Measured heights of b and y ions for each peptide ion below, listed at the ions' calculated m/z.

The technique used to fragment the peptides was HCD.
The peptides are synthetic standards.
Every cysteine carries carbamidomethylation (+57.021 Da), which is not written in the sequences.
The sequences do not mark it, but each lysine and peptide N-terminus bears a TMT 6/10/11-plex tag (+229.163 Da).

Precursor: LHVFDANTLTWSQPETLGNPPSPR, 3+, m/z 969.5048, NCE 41
175.119 21 y1
240.660 12 b2 2+
272.172 15 y2
290.194 15 b3 2+
343.254 61 b1
359.204 14 y3
363.729 7 b4 2+
421.242 92 b5 2+
456.257 12 y4
456.761 31 b6 2+
480.313 100 b2
513.782 33 b7 2+
553.309 79 y5
564.306 16 b8 2+
579.382 59 b3
667.352 7 y6
724.374 29 y7
726.450 23 b4
837.458 13 y8
841.477 56 b5
912.514 22 b6
938.505 20 y9
1026.557 24 b7
1067.548 10 y10
1127.605 7 b8
1164.601 69 y11
1240.689 4 b9
1292.659 5 y12
1379.691 11 y13

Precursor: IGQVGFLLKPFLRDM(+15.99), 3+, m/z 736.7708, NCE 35
343.254 25 b1
400.276 8 b2
528.334 25 b3
627.403 12 b4
632.868 4 y8 2+
684.424 25 b5
707.963 100 b9 2+
794.387 25 y6
830.024 8 b11 2+
831.493 29 b6
886.566 8 b12 2+
933.529 12 y14 2+
944.577 25 b7
1057.661 12 b8
1151.644 4 y7

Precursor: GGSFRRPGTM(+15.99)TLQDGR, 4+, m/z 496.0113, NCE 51
175.119 27 y1
232.140 100 y2
238.117 2 y4 2+
287.192 6 b1
297.510 2 b6 3+
344.213 9 b2
347.167 21 y3
367.711 9 b5 2+
382.551 1 b9 3+
431.245 20 b3
445.762 1 b6 2+
475.226 10 y4
494.288 1 b7 2+
522.799 3 b8 2+
573.323 2 b9 2+
578.314 9 b4
588.310 9 y5
702.362 1 y12 2+
734.415 5 b5

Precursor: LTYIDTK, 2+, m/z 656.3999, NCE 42
343.254 64 b1
376.276 31 y1
444.302 51 b2
477.323 100 y2
592.350 31 y3
607.365 37 b3
705.434 15 y4
720.449 15 b4
835.476 33 b5
868.498 10 y5
936.524 3 b6
969.545 13 y6

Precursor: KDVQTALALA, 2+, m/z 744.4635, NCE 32
203.139 6 y2
515.818 28 b5 2+
551.337 100 b6 2+
587.428 1 b1
607.879 99 b7 2+
643.398 96 b8 2+
699.940 9 b9 2+
702.455 3 b2
801.523 1 b3
929.582 2 b4
1030.630 1 b5
1101.667 3 b6
1214.751 2 b7
1285.788 2 b8

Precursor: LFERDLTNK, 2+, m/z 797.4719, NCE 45
343.254 100 b1
376.276 45 y1
488.293 7 y6 2+
490.323 59 b2
591.366 35 y3
619.365 47 b3
704.450 15 y4
775.466 14 b4
819.477 14 y5
890.493 28 b5
975.578 9 y6
1104.625 6 b7
1218.668 10 b8

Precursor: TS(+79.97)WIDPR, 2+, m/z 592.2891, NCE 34
175.119 12 y1
272.172 100 y2
331.218 3 b1
498.216 1 b2
912.407 9 b5

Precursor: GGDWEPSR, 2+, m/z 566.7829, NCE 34
175.119 34 y1
262.151 1 y2
287.192 4 b1
344.213 3 b2
359.204 86 y3
459.240 100 b3
488.246 2 y4
645.319 15 b4
674.326 61 y5
774.362 60 b5
846.374 2 y7
871.415 1 b6
958.447 7 b7